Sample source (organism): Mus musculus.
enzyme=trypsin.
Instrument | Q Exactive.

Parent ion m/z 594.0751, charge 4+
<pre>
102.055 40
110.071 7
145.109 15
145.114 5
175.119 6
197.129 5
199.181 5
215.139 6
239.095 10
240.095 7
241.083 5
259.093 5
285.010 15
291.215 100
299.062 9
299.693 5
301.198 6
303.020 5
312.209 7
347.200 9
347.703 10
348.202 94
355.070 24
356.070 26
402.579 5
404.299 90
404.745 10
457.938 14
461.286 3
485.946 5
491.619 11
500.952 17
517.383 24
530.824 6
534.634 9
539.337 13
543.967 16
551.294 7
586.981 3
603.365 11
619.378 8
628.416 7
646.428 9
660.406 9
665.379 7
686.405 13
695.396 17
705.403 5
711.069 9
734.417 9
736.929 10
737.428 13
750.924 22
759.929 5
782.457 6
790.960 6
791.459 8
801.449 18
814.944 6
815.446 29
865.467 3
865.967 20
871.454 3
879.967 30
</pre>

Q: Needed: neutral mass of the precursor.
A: In daltons, 2372.271, from (m/z − 1.00728) × 4.

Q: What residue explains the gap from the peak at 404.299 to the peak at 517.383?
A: The gap is 113.084, which matches leucine or isoleucine (L/I), residue mass 113.084.

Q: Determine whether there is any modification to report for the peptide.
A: Yep: an iTRAQ 4-plex tag on the N-terminus, an iTRAQ 4-plex tag on K2, phosphorylation on S9 and an iTRAQ 4-plex tag on K15.

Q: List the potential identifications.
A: [+144.1021]-YK[+144.1021]DIIRQPS[+79.9663]EEEIIK[+144.1021] (prob. 99%)

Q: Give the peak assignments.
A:
y1: 291.215
b3++: 348.202
y2: 404.299
imm. E: 102.055
b12-H3PO4++: 879.967
b11-H3PO4++: 815.446
y3: 517.383
b10-H3PO4++: 750.924
b3: 695.396
intact tag: 145.109
b6++: 539.337
b9-H3PO4++: 686.405
b7++: 603.365
b4++: 404.745
y11-H3PO4++: 734.417
y4: 646.428
b4-NH3: 791.459
y4-H2O: 628.416
b6-NH3++: 530.824
y12-H3PO4++: 790.960
internal EE-H2O: 241.083
b7+++: 402.579
internal EE: 259.093
b5++: 461.286

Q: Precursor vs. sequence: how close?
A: The theoretical m/z is 594.0752, which gives an error of -0.2 ppm.

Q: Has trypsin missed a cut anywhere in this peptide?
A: 2: after K2 and R6.

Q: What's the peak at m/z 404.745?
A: m/z 404.745 represents b4++, namely the first 4 residues (YKDI), charge 2+.

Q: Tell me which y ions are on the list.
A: y1, y2, y3 and y4.